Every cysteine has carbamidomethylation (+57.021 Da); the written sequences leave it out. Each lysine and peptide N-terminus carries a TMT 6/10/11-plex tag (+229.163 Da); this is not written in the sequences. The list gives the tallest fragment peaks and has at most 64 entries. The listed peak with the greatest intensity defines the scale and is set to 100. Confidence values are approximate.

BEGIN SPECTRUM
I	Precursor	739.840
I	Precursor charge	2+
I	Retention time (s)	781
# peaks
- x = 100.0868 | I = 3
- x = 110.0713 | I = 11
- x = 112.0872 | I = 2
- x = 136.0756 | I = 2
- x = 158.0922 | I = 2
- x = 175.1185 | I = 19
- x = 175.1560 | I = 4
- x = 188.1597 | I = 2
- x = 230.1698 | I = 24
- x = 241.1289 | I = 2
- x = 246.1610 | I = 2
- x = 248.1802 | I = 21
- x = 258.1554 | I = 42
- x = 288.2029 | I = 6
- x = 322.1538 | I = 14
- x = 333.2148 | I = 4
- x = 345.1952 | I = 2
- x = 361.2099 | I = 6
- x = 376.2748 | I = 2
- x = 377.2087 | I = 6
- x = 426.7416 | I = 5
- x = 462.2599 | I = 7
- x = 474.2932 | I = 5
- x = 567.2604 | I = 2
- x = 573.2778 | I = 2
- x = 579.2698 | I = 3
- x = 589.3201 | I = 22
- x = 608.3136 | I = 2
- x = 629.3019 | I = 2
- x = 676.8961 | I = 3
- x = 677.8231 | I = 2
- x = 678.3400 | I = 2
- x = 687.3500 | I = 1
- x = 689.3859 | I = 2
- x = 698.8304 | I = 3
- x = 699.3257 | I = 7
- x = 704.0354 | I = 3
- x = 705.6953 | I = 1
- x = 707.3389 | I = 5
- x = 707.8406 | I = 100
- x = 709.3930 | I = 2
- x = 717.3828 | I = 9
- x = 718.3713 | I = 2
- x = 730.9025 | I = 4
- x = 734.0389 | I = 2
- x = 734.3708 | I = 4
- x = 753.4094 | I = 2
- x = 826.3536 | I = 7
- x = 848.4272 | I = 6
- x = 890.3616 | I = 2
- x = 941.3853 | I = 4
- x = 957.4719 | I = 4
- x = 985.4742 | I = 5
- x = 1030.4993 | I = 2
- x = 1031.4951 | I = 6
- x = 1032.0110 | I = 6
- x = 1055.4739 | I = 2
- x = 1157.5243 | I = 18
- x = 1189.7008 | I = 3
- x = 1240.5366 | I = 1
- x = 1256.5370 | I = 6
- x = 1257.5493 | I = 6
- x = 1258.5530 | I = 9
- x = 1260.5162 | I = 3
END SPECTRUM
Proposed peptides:
- MLDQMHGDM(+15.99)R	0.99
Mods: oxidation on M9; Monoisotopic mass: 1477.6679 Da; Matched intensity: 65%; Bonds covered: 8 of 9; Precursor neutral mass: 1477.665 Da
Ions assigned:
110.07,imm(H)
112.09,imm(R-NH3)
158.09,y1-NH3
175.12,y1
230.17,whole tag
258.16,y2-CH4SO
322.15,y2
333.21,a1
361.21,b1
474.29,b2
567.26,y5-CH4SO
579.27,b8²⁺
589.32,b3
689.39,a4
707.84,parent-CH4SO²⁺
717.38,b4
848.43,b5
890.36,y7
941.39,y8-CH4SO
985.47,b6
1157.52,b8

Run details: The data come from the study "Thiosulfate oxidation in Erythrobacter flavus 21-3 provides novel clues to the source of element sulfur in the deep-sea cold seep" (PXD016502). The biological source of the sample is Qipengyuania flava. Experimental condition: strain: 21-3; genome: CP032228; material: cells; genotype: wild type; medium: 2216E marine broth in artificial seawater. The protease used was trypsin. Spectra were acquired by HCD fragmentation; the instrument was Q Exactive Plus.